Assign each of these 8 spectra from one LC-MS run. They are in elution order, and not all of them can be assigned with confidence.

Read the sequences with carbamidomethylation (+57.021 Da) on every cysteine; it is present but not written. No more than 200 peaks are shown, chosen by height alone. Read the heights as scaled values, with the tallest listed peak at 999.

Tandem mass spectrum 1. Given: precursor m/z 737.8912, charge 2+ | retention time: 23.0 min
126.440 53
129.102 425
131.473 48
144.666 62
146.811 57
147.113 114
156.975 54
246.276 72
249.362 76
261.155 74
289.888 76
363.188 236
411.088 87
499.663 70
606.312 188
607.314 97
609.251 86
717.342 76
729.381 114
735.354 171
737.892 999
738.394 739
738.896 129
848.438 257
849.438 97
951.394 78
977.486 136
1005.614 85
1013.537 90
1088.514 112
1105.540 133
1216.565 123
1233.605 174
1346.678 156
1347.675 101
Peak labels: 147.113 is y1 | 363.188 is y3 | 606.312 is y6 | 735.354 is y7 | 848.438 is y8 | 977.486 is y9 | 1105.540 is y10 | 1233.605 is y11 | 1346.678 is y12 | 1013.537 is b9 | 129.102 is y1-H2O | 717.342 is y7-H2O | 1088.514 is y10-NH3 | 1216.565 is y11-NH3 | 729.381 is precursor-NH3++ | 737.892 is precursor++ | 607.314 is y6 isotope | 738.394 is precursor++ isotope | 738.896 is precursor++ 2nd isotope | 849.438 is y8 isotope | 1347.675 is y12 isotope
Peptide: KLQQQ[+0.9840]IESGVSEK 0.95

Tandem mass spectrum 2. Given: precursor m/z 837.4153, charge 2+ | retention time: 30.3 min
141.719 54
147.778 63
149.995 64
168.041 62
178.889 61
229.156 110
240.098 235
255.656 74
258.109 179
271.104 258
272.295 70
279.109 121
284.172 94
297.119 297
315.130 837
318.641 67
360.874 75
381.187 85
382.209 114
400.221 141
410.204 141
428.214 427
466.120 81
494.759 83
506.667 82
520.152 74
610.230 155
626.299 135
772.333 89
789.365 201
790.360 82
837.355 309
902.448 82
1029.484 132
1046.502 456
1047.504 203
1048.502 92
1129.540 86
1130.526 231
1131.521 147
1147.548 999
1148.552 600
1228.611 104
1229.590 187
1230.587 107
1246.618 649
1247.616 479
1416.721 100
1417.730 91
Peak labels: 284.172 is y2 | 626.299 is y5 | 789.365 is y6 | 902.448 is y7 | 1046.502 is y9 | 1147.548 is y10 | 1246.618 is y11 | 1416.721 is y13 | 258.109 is b2 | 315.130 is b3 | 428.214 is b4 | 381.187 is y3-NH3 | 772.333 is y6-NH3 | 1029.484 is y9-NH3 | 1129.540 is y10-H2O | 1130.526 is y10-NH3 | 1228.611 is y11-H2O | 1229.590 is y11-NH3 | 240.098 is b2-H2O | 297.119 is b3-H2O | 410.204 is b4-H2O | 400.221 is a4 | 1047.504 is y9 isotope | 1048.502 is y9 2nd isotope | 1131.521 is y10-NH3 isotope | 1148.552 is y10 isotope | 1230.587 is y11-NH3 isotope | 1247.616 is y11 isotope | 1417.730 is y13 isotope
Peptide: [+42.0106]-NTGLVTGSIYNNNHK 0.85

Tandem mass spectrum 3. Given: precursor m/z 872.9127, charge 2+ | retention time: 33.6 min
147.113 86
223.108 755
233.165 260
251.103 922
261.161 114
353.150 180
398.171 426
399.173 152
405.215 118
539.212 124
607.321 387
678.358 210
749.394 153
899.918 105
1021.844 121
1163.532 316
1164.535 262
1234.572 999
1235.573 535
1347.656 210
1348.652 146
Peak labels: 147.113 is y1 | 607.321 is y5 | 678.358 is y6 | 749.394 is y7 | 1163.532 is y11 | 1234.572 is y12 | 1347.656 is y13 | 251.103 is b2 | 398.171 is b3 | 405.215 is y3-NH3 | 223.108 is a2 | 233.165 is int(FI-CO) | 261.161 is int(FI) | 399.173 is b3 isotope | 1164.535 is y11 isotope | 1235.573 is y12 isotope | 1348.652 is y13 isotope
Peptide: SYFIAD[-18.0106]ESTAAGQQFK 0.35 or SYFIADES[-18.0106]TAAGQQFK 0.25 or SYFIADE[-18.0106]STAAGQQFK 0.15 or SYFIADEST[-18.0106]AAGQQFK 0.15
The doubt is over which residue is modified.

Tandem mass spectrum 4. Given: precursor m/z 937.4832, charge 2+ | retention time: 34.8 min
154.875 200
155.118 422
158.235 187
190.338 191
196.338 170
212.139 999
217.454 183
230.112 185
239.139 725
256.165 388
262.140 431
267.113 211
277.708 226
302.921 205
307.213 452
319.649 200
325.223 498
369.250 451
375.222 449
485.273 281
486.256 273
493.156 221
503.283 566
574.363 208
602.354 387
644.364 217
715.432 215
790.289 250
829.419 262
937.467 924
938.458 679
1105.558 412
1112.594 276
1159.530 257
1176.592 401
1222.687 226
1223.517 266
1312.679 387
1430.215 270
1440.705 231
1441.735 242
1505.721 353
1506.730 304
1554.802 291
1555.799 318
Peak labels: 262.140 is y2 | 375.222 is y3 | 503.283 is y4 | 602.354 is y5 | 715.432 is y6 | 1105.558 is y9 | 1176.592 is y10 | 1505.721 is y13 | 256.165 is b2 | 369.250 is b3 | 1159.530 is b10 | 485.273 is y4-H2O | 486.256 is y4-NH3 | 1112.594 is y10-CH4SO | 1312.679 is y12-CH4SO | 1554.802 is y14-CH4SO | 239.139 is b2-NH3 | 1506.730 is y13 isotope | 1555.799 is y14-CH4SO isotope
Peptide: [+26.0157]-TKLEAEANEM[+15.9949]LVQLDK 0.30

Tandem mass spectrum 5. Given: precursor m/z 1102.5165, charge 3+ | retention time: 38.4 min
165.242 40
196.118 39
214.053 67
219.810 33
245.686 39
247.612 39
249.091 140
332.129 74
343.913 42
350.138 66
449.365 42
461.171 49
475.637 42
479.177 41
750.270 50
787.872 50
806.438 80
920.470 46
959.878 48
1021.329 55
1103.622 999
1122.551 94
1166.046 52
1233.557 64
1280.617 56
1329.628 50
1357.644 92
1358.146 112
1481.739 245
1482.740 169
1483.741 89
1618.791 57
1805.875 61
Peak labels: 806.438 is y8 | 920.470 is y9 | 1122.551 is y10 | 1481.739 is y13 | 1618.791 is y14 | 1166.046 is y20++ | 1280.617 is y23++ | 1357.644 is y25++ | 249.091 is b2 | 350.138 is b3 | 479.177 is b4 | 332.129 is b3-H2O | 461.171 is b4-H2O | 1358.146 is y25++ isotope | 1482.740 is y13 isotope | 1483.741 is y13 2nd isotope
Peptide: TM[+15.9949]TEIGPGATIYSYGEHPYVW[+15.9949]NGTASTLTR 0.40

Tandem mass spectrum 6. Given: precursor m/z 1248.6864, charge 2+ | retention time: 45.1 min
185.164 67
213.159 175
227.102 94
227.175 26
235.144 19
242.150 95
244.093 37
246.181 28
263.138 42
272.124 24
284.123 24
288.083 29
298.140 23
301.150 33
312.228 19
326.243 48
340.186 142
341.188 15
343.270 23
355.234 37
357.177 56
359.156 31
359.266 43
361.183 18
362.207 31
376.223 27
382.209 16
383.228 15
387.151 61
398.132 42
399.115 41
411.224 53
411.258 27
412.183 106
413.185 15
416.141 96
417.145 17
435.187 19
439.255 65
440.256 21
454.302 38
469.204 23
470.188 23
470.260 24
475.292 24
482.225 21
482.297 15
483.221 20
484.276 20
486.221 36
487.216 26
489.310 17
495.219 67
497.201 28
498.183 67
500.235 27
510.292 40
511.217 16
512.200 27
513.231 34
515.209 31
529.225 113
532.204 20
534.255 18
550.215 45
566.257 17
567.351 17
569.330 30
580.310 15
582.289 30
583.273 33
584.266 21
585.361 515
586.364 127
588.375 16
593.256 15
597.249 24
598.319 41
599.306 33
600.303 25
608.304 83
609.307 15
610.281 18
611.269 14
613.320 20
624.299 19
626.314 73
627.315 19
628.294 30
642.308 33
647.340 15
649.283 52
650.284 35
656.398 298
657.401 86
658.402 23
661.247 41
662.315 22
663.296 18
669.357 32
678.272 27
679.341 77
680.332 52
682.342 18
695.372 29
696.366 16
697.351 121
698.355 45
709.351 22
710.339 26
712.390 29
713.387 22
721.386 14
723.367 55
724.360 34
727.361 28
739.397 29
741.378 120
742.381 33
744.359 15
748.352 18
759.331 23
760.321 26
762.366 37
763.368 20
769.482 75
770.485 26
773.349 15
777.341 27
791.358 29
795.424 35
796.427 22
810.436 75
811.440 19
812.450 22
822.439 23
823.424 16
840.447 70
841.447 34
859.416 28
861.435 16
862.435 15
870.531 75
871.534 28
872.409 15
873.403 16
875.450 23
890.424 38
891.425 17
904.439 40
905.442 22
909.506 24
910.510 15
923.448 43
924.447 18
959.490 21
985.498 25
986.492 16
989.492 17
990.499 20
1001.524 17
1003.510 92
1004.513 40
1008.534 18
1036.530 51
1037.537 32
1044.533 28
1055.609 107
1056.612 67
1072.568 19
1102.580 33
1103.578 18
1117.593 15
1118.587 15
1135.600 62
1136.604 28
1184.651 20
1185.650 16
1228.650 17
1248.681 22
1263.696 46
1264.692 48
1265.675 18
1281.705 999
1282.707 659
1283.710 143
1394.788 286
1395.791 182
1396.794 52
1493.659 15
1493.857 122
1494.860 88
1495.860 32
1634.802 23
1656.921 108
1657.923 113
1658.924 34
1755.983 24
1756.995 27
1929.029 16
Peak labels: 246.181 is y2 | 359.266 is y3 | 585.361 is y5 | 656.398 is y6 | 769.482 is y7 | 870.531 is y8 | 1055.609 is y10 | 1184.651 is y11 | 1281.705 is y12 | 1394.788 is y13 | 1493.857 is y14 | 1656.921 is y15 | 1755.983 is y16 | 213.159 is b2 | 326.243 is b3 | 454.302 is b4 | 569.330 is b5 | 741.378 is b7 | 840.447 is b8 | 1003.510 is b9 | 1102.580 is b10 | 567.351 is y5-H2O | 1263.696 is y12-H2O | 723.367 is b7-H2O | 822.439 is b8-H2O | 823.424 is b8-NH3 | 985.498 is b9-H2O | 185.164 is a2 | 713.387 is a7 | 812.450 is a8 | 1248.681 is precursor++ | 227.102 is int(PE) | 227.175 is int(LL) | 235.144 is int(VY-CO) | 242.150 is int(LQ) | 244.093 is int(QN[+0.9840]) | 263.138 is int(VY) | 272.124 is int(GDV) | 284.123 is int(PEG) | 288.083 is int(N[+0.9840]GD) | 298.140 is int(APE) | 340.186 is int(IPE) | 355.234 is int(LLQ) | 357.177 is int(LQN[+0.9840]) | 362.207 is int(VYV) | 376.223 is int(YVI) | 383.228 is int(TIAP) | 387.151 is int(N[+0.9840]GDV) | 411.224 is int(IAPE) | 412.183 is int(PEGQ) | 416.141 is int(QN[+0.9840]GD) | 435.187 is int(GDVY) | 439.255 is int(VIPE) | 470.260 is int(LLQN[+0.9840]) | 475.292 is int(VYVI) | 513.231 is int(PEGQT) | 626.314 is int(PEGQTI) | 341.188 is int(IPE) isotope | 413.185 is int(PEGQ) isotope | 417.145 is int(QN[+0.9840]GD) isotope | 440.256 is int(VIPE) isotope | 586.364 is y5 isotope | 627.315 is int(PEGQTI) isotope | 657.401 is y6 isotope | 658.402 is y6 2nd isotope | 742.381 is b7 isotope | 770.485 is y7 isotope | 841.447 is b8 isotope | 871.534 is y8 isotope | 1004.513 is b9 isotope | 1056.612 is y10 isotope | 1103.578 is b10 isotope | 1185.650 is y11 isotope | 1264.692 is y12-H2O isotope | 1282.707 is y12 isotope | 1283.710 is y12 2nd isotope | 1395.791 is y13 isotope | 1396.794 is y13 2nd isotope | 1494.860 is y14 isotope | 1495.860 is y14 2nd isotope | 1657.923 is y15 isotope | 1658.924 is y15 2nd isotope | 1756.995 is y16 isotope
Peptide: VLLQN[+0.9840]GDVYVIPEGQTIAPELVK 0.99

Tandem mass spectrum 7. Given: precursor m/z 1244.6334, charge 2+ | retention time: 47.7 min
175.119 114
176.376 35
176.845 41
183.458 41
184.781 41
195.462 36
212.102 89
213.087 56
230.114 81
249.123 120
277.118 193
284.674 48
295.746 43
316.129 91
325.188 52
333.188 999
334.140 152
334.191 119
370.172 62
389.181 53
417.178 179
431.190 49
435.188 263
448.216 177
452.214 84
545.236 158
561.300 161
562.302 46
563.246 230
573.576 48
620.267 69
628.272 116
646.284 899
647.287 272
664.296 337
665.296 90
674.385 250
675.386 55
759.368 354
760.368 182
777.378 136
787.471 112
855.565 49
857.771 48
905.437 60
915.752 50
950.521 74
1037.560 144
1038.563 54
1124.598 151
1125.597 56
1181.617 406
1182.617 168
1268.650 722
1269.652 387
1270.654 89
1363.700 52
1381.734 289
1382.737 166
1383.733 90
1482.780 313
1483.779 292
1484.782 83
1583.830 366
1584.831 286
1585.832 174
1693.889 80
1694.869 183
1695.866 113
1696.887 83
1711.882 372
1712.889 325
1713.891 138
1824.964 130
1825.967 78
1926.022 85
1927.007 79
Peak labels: 175.119 is y1 | 333.188 is y3 | 448.216 is y4 | 561.300 is y5 | 674.385 is y6 | 787.471 is y7 | 1037.560 is y9 | 1124.598 is y10 | 1181.617 is y11 | 1268.650 is y12 | 1381.734 is y13 | 1482.780 is y14 | 1583.830 is y15 | 1711.882 is y16 | 1824.964 is y17 | 1926.022 is y18 | 277.118 is b2 | 334.140 is b3 | 435.188 is b4 | 563.246 is b5 | 664.296 is b6 | 777.378 is b7 | 905.437 is b8 | 431.190 is y4-NH3 | 1693.889 is y16-H2O | 1694.869 is y16-NH3 | 316.129 is b3-H2O | 417.178 is b4-H2O | 545.236 is b5-H2O | 646.284 is b6-H2O | 759.368 is b7-H2O | 249.123 is a2 | 212.102 is int(TQ-H2O) | 230.114 is int(TQ) | 334.191 is y3 isotope | 562.302 is y5 isotope | 647.287 is b6-H2O isotope | 665.296 is b6 isotope | 675.386 is y6 isotope | 760.368 is b7-H2O isotope | 1038.563 is y9 isotope | 1125.597 is y10 isotope | 1182.617 is y11 isotope | 1269.652 is y12 isotope | 1270.654 is y12 2nd isotope | 1382.737 is y13 isotope | 1383.733 is y13 2nd isotope | 1483.779 is y14 isotope | 1484.782 is y14 2nd isotope | 1584.831 is y15 isotope | 1585.832 is y15 2nd isotope | 1695.866 is y16-NH3 isotope | 1712.889 is y16 isotope | 1713.891 is y16 2nd isotope | 1825.967 is y17 isotope
Peptide: [+26.0157]-YSGTQTIQTTLSGSSYILLDGTR 0.90

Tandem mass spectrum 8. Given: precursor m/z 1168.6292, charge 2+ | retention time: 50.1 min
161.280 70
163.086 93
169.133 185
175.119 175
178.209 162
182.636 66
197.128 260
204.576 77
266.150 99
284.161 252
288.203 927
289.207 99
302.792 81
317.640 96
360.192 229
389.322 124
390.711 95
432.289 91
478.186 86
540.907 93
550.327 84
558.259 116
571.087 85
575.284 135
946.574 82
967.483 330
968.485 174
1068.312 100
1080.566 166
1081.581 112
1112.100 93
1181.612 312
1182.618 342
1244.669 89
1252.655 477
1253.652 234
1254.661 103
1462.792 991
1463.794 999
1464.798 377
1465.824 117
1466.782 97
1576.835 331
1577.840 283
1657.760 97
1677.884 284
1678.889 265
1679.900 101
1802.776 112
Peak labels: 175.119 is y1 | 288.203 is y2 | 967.483 is y8 | 1080.566 is y9 | 1181.612 is y10 | 1252.655 is y11 | 1462.792 is y13 | 1576.835 is y14 | 1677.884 is y15 | 169.133 is int(PV-CO) | 197.128 is int(PV) | 266.150 is int(VSP-H2O) | 284.161 is int(VSP) | 360.192 is int(PVY) | 575.284 is int(PVYTN) | 289.207 is y2 isotope | 968.485 is y8 isotope | 1182.618 is y10 isotope | 1253.652 is y11 isotope | 1254.661 is y11 2nd isotope | 1463.794 is y13 isotope | 1464.798 is y13 2nd isotope | 1577.840 is y14 isotope | 1678.889 is y15 isotope | 1679.900 is y15 2nd isotope
Peptide: IVSPVYTNPIATISSSW[+3.9949]LDIR 0.80

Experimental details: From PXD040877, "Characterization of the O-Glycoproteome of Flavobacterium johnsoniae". Organism(s): Flavobacterium johnsoniae UW101. Conditions of this sample: strain: UW101; extract: SDS-PAGE gel bands, trypsin digest. Proteolysis was carried out with trypsin. Recorded on Orbitrap Fusion Lumos.